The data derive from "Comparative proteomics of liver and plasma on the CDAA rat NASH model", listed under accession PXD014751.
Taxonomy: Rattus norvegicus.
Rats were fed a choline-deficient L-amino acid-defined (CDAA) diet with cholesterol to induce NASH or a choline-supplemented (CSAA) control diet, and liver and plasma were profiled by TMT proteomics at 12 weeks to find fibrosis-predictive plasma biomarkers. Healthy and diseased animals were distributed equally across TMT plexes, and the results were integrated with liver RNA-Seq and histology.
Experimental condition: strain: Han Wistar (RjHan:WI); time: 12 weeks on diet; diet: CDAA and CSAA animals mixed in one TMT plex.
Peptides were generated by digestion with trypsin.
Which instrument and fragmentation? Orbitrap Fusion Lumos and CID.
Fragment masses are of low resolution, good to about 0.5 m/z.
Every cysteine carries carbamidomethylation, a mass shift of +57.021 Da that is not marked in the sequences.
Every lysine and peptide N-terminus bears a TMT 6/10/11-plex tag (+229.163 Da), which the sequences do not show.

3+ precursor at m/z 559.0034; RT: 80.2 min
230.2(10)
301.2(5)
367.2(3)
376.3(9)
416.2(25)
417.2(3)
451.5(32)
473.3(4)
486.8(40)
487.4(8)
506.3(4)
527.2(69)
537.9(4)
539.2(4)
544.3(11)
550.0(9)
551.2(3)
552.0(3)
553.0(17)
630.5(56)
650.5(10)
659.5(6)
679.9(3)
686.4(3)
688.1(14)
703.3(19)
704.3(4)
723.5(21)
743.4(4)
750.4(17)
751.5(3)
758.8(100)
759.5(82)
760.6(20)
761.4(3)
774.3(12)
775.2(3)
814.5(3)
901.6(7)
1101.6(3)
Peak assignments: 376.3 -> y1; 367.2 -> y2(2+); 901.6 -> y4; 451.5 -> y4(2+); 486.8 -> y5(2+); 1101.6 -> y6; 630.5 -> y8(2+); 688.1 -> y9(2+); 301.2 -> b1; 416.2 -> b2; 473.3 -> b3; 703.3 -> b5; 774.3 -> b6; 650.5 -> b9(2+); 553.0 -> prec-18(3+); 417.2 -> b2 isotope; 704.3 -> b5 isotope; 775.2 -> b6 isotope
Sequence: ADGTEAPAKK (99%)
Mods: only the fixed ones
Molecular formula: C65[13C]12H130N15[15N]3O22
Calculated mass: 1673.9921 Da
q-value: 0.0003
Source protein: Spliceosome RNA helicase Ddx39b (Ddx39b, Q63413)
Residues: 24-33
Taxon: Rattus norvegicus
Observed mass: 1673.988 Da
Termini: one end was not made by the enzyme
Stretches of unproven order: P7-A8